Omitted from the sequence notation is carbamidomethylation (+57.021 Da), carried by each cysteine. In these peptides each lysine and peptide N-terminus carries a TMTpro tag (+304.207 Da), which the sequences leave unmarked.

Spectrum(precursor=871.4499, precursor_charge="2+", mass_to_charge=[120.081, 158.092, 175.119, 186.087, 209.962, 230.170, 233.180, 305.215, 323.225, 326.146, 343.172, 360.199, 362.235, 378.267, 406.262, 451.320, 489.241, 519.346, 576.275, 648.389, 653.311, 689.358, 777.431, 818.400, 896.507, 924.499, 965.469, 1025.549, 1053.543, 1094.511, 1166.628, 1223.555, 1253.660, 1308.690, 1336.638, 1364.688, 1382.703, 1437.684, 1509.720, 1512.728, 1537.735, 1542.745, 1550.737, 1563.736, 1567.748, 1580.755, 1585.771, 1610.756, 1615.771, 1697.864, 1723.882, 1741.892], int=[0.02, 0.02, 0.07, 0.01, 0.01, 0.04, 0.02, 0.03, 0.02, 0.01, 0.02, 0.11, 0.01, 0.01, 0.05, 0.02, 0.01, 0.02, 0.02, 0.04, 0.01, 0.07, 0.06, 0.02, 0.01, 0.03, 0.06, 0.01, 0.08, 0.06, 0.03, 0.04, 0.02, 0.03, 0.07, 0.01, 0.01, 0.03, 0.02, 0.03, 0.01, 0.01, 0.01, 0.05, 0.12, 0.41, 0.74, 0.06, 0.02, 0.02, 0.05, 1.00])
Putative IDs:
* TLEEFELSEGQR	0.99
Formula: C69[13C]7H121N17[15N]2O27; Theoretical neutral mass: 1740.8855 Da; Precursor mass error: -0.1 ppm; Share of listed intensity explained: 53%; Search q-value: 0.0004; Protein match: Small ribosomal subunit protein mS39 (PTCD3, A0A9F2WE65); Protein's organism: Python bivittatus; Order not shown by the fragments: G10-Q11
Peak labels:
| m/z | ion |
|---|---|
| 175.119 | y_1 |
| 360.199 | y_3 |
| 489.241 | y_4 |
| 576.275 | y_5 |
| 689.358 | y_6 |
| 818.400 | y_7 |
| 965.469 | y_8 |
| 1094.511 | y_9 |
| 1223.555 | y_10 |
| 1336.638 | y_11 |
| 406.262 | b_1 |
| 519.346 | b_2 |
| 648.389 | b_3 |
| 777.431 | b_4 |
| 924.499 | b_5 |
| 1053.543 | b_6 |
| 1166.628 | b_7 |
| 1253.660 | b_8 |
| 1382.703 | b_9 |
| 158.092 | y_1-NH3 |
| 343.172 | y_3-NH3 |
| 1364.688 | b_9-H2O |
| 378.267 | a_1 |
| 896.507 | a_5 |
| 1025.549 | a_6 |
| 1741.892 | p |
| 120.081 | immonium F |
| 305.215 | tag ion |

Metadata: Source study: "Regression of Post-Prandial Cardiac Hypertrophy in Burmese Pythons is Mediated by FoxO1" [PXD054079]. The sample was sourced from Python bivittatus. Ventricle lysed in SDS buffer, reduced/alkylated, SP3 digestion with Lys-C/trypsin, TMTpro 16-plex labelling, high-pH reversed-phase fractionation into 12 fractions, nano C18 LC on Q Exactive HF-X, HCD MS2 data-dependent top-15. Recorded for this sample: material: heart ventricle tissue; mixed: pooled feeding timepoints (TMT multiplex). Peptides were generated by digestion with trypsin. Source instrument: Q Exactive HF-X. Fragment peaks have been charge-reduced to 1+ wherever their charge could be determined.